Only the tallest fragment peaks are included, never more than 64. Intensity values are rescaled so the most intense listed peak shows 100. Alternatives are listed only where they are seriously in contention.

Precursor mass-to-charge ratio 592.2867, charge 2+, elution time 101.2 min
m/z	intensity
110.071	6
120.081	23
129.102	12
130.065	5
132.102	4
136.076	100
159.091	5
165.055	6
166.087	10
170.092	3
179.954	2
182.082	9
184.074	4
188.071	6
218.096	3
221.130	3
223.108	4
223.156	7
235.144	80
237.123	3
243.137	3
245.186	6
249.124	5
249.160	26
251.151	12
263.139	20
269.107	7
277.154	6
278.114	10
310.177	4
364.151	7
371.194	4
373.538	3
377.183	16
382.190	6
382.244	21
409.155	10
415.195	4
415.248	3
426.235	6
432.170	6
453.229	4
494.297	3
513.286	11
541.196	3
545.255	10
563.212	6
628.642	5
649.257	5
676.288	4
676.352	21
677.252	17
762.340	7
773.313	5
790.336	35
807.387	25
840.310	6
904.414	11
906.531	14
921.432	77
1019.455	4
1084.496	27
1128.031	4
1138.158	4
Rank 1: VYNMYMHLI
Estimated confidence: high
Also possible: none in contention
Calculated monoisotopic mass: 1182.5566 Da
Error: +1.9 ppm
Intensity explained: 63%
Cleavages seen: 8 of 8
Organism: Homo sapiens
Order taken from the database: none
Peak identities: 132.102 y1; 245.186 y2; 382.244 y3; 513.286 y4; 676.352 y5; 807.387 y6; 921.432 y7; 1084.496 y8; 263.139 b2; 377.183 b3; 904.414 y7-NH3; 235.144 a2; 223.156 internal-HL-CO; 251.151 internal-HL; 269.107 internal-MH; 278.114 internal-YN; 382.190 internal-MHL; 409.155 internal-YNM; 432.170 internal-YMH; 545.255 internal-YMHL; 563.212 internal-MYMH; 110.071 Imm-H; 136.076 Imm-Y

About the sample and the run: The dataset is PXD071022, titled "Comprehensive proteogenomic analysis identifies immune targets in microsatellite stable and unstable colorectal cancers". Sample: Homo sapiens. Conditions of this sample: material: primary tumor tissue (large intestine); clinical group: colorectal adenocarcinoma; extract: HLA class I peptides (W6/32 immunoprecipitation). Enzyme field: none; sample not digested. Measured on Orbitrap Ascend.